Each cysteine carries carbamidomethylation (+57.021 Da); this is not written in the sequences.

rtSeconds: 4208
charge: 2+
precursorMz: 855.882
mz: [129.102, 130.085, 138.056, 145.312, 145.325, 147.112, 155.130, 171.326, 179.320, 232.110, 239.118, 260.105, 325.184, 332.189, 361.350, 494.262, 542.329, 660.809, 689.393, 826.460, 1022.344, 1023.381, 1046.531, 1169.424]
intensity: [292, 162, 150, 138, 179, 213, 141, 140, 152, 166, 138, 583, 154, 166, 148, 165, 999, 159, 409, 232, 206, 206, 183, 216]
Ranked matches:
1. VCMNCGYHFPLNAK	0.99
Formula: C74H111N21O20S3; Calculated monoisotopic mass: 1709.7476 Da; Intensity explained: 73%; Bond coverage: 8 of 13; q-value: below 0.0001; Residues whose order the peaks leave open: V1-C2, N4-C5, G6-Y7, P10-L11, N12-A13
Interpreted peaks:
542.329  y5
260.105  b2
689.393  y6
129.102  y1-H2O
826.460  y7
1169.424  b9
147.112  y1
1022.344  b8
1046.531  y9
332.189  y3
232.110  a2
130.085  y1-NH3
660.809  y11(2+)
325.184  PLN internal

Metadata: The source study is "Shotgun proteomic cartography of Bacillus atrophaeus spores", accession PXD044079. The sample was prepared from Bacillus atrophaeus ATCC 9372. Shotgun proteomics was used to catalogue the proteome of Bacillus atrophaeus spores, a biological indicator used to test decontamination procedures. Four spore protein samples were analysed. Recorded for this sample: strain: ATCC 9372; material: spores; extract: SDS-PAGE single band, trypsin digest. Proteolytic enzyme: trypsin. Source instrument: Q Exactive HF.